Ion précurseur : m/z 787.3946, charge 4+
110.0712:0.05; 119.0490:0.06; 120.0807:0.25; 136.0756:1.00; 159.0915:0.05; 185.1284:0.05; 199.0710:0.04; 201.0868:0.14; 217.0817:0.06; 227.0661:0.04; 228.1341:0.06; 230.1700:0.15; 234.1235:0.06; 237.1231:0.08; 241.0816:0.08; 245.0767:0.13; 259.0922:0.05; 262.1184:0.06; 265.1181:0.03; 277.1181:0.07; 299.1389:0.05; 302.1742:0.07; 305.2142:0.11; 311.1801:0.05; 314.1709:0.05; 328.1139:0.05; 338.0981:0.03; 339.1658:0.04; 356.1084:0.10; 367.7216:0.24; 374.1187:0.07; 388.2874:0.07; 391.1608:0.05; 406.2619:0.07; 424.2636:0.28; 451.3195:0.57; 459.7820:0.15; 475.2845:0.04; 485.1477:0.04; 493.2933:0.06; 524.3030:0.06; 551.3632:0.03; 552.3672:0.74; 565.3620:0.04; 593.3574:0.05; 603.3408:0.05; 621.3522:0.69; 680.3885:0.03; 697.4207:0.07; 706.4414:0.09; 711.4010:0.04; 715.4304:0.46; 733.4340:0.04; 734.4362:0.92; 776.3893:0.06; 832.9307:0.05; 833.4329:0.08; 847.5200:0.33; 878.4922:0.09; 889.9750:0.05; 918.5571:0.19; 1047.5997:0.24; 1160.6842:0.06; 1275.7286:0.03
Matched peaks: 451.32: y1 +K(+304.21), 552.37: y2 +T, 715.43: y3 +Y, 878.49: y4 +Y, 406.26: b1 +(+304.21)-T, 493.29: b2 +S, 621.35: b3 +Q, 734.44: b4 +L, 847.52: b5 +L, 918.56: b6 +A, 1047.60: b7 +E, 1160.68: b8 +L, 697.42: y3-H2O, 475.28: b2-H2O, 603.34: b3-H2O, 593.36: a3, 706.44: a4, 185.13: internal LA, 199.07: internal DT-H2O, 201.09: internal AE, 217.08: internal DT, 227.07: internal ED-H2O, 228.13: internal LN, 234.12: internal NF-CO, 237.12: internal TY-CO, 241.08: internal EE-H2O, 245.08: internal ED, 259.09: internal EE, 262.12: internal NF, 265.12: internal TY, 277.12: internal FE, 314.17: internal LAE, 356.11: internal EED-H2O, 374.12: internal EED, 391.16: internal NFE, 120.08: F immonium, 136.08: Y immonium, 305.21: whole tag
Candidate: (+304.21)-TSQLLAELNFEEDEEDTYYTK(+304.21) [near certain]
Modifications: a TMTpro tag on the N-terminus and a TMTpro tag on K21
Calculated mass: 3145.5476 Da
Error: +0.5 ppm
Explained intensity: 79%
Protein match: Regulator of nonsense transcripts 1 (UPF1, Q92900)
Protein positions: 96-116
Organism: Homo sapiens
Precursor neutral mass: 3145.549 Da
Order not fixed by the main ion series: N9-T17

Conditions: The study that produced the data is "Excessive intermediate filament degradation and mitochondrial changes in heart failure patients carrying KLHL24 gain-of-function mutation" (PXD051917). Sample from Homo sapiens. Proteins were cut into peptides with trypsin. Fragmentation was carried out by HCD, with Orbitrap Exploris 480 as the instrument.